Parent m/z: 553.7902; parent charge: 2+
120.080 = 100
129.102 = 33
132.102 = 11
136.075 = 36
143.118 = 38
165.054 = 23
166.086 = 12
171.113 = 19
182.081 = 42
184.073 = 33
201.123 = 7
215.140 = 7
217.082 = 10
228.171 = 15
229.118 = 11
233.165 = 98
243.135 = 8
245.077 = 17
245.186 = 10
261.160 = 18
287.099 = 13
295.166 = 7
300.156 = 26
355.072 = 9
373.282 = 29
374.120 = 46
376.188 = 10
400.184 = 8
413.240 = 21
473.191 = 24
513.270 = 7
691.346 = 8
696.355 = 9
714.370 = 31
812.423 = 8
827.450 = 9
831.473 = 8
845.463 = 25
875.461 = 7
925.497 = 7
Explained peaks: {"immonium Y": 136.075, "a2": 143.118, "b2": 171.113, "y1": 182.081, "internal DGN": 287.099, "y2": 295.166, "b3": 300.156, "internal LDGN": 400.184, "b4": 413.240, "b8": 812.423, "b9": 925.497}
Interpretation: AVELLDGNLY - almost certain
Modified residues: none | Precursor error: +0.3 ppm | Intensity explained: 26% | Bonds covered: 5 of 9 | Protein: Neurexin-3 (NRXN3, Q9Y4C0) | Protein's organism: Homo sapiens

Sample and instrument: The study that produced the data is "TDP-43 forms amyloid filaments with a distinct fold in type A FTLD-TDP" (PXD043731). The sample was prepared from Homo sapiens. Proteins were proteolysed with chymotrypsin. Instrument used: Orbitrap Eclipse. Fragmentation used: HCD.